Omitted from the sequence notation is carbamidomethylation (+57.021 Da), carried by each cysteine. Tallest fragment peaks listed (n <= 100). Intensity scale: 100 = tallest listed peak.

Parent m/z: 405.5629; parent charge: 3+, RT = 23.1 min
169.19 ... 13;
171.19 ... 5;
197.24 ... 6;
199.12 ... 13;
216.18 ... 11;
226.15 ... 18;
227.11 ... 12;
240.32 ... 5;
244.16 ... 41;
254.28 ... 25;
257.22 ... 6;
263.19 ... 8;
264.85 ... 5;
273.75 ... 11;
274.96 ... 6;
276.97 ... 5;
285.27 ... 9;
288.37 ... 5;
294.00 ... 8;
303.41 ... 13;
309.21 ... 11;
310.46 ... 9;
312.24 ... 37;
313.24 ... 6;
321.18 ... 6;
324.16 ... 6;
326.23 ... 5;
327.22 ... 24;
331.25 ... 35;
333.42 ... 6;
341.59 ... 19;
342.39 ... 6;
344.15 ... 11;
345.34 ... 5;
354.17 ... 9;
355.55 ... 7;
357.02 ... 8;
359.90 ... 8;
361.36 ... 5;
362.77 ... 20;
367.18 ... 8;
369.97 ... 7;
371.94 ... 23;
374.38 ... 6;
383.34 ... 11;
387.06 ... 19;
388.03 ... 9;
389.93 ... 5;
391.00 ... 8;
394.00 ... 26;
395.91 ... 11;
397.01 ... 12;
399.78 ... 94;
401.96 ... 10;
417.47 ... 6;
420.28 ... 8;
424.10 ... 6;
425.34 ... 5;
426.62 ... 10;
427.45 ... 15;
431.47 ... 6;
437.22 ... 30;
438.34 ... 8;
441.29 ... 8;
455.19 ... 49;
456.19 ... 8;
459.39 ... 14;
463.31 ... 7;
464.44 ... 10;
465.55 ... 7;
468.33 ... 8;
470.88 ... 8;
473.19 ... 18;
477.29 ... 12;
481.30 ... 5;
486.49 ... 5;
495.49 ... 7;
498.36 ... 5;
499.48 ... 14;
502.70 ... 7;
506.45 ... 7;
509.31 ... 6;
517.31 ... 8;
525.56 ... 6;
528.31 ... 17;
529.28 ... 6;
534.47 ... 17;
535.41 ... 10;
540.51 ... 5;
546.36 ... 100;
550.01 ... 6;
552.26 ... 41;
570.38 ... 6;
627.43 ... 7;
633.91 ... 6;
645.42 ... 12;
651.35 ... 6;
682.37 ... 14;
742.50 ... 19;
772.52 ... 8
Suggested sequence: ESKQPVSKSPK (99%)
Calculated monoisotopic mass: 1213.6667 Da | Mass error: +0.2 ppm | Matched intensity: 38% | Cleavages seen: 6 of 10 | From protein: MICOS complex subunit MIC60 (IMMT, A0A6J0TVT4) | Protein positions: 118-128 | Precursor neutral mass: 1213.667 Da
Identified fragments: 244.16 is y2, 331.25 is y3, 459.39 is y4, 546.36 is y5, 273.75 is y5^2+, 645.42 is y6, 742.50 is y7, 371.94 is y7^2+, 473.19 is b4, 570.38 is b5, 226.15 is y2-18, 441.29 is y4-18, 199.12 is b2-18, 327.22 is b3-18, 455.19 is b4-18, 399.78 is precursor-18^3+, 456.19 is b4-18 isotope

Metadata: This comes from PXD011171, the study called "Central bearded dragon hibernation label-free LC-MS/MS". Species sampled: Pogona vitticeps. Proteolytic enzyme: trypsin. Spectrometer: Orbitrap Fusion Lumos. Fragments were measured at unit resolution, so match them within 0.5 m/z.